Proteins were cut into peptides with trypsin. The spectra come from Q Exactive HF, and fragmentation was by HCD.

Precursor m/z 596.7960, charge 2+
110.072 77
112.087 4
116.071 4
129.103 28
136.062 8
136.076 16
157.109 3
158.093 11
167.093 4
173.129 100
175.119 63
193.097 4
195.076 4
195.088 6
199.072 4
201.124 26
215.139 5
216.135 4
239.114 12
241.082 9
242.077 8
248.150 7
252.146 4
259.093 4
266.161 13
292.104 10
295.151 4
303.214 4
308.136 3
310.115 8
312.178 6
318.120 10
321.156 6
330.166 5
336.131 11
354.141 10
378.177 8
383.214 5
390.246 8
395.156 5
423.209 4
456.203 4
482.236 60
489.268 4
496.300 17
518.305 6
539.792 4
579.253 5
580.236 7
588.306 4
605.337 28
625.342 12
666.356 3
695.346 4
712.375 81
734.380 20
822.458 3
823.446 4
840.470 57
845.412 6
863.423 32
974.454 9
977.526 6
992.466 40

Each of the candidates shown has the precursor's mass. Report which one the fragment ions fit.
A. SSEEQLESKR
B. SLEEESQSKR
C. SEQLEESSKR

Answer: B
Matching the b and y ions to the spectrum gives 3 for A, 10 for B and 3 for C.

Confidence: confident
Matched peaks: immonium R-17 (112.087) | y1-18 (157.109) | y1-17 (158.093) | a2 (173.129) | y1 (175.119) | b2 (201.124) | y2 (303.214) | b3 (330.166) | y3 (390.246) | y7-18^2 (423.209) | y4 (518.305) | y5-17 (588.306) | y5 (605.337) | y6 (734.380) | y7-18 (845.412) | y7 (863.423) | y8-18 (974.454) | y8 (992.466)